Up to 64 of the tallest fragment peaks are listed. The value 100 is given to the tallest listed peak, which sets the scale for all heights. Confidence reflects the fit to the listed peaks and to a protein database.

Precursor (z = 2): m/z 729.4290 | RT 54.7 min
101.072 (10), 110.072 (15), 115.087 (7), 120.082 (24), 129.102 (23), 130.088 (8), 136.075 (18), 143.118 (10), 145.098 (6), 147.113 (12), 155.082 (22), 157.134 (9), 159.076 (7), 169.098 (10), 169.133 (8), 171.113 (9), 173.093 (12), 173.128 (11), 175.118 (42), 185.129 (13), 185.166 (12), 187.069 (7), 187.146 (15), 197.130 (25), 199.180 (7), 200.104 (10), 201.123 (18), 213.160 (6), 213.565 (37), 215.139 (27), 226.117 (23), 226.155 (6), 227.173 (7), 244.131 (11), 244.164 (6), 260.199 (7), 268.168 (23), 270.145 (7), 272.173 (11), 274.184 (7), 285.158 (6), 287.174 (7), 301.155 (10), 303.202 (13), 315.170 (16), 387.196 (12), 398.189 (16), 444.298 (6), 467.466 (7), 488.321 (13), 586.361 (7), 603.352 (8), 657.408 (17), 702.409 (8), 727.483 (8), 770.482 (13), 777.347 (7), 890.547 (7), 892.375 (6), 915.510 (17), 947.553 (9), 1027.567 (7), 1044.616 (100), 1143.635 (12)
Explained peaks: 175.118 is y1, 444.298 is y4, 727.483 is y7, 890.547 is y8, 947.553 is y9, 1044.616 is y10, 215.139 is b2, 915.510 is b9, 197.130 is b2-H2O, 268.168 is b3-H2O, 187.146 is a2, 101.072 is immonium Q, 136.075 is immonium Y
Interpretation: LTAQPGYALVGVLR [secure, 99%]
Molecular formula: C67H112N18O18 | Bond coverage: 8 of 13 | Organism: Mycobacterium tuberculosis | Precursor neutral mass: 1456.843 Da | Order not shown by the fragments: L1-T2, A3-Q4, A8-L9, G11-L13

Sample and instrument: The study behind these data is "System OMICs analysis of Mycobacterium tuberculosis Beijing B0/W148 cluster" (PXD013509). Species: Mycobacterium tuberculosis. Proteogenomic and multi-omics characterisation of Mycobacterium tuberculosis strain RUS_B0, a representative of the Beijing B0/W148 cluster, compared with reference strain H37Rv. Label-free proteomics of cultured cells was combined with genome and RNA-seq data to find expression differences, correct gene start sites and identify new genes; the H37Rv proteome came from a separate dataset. Sample conditions: material: cells; medium: Middlebrook 7H9 with OADC; extract: whole-cell lysate, in-gel trypsin digest. The proteins had been digested by trypsin. The mass spectrometer was Q Exactive.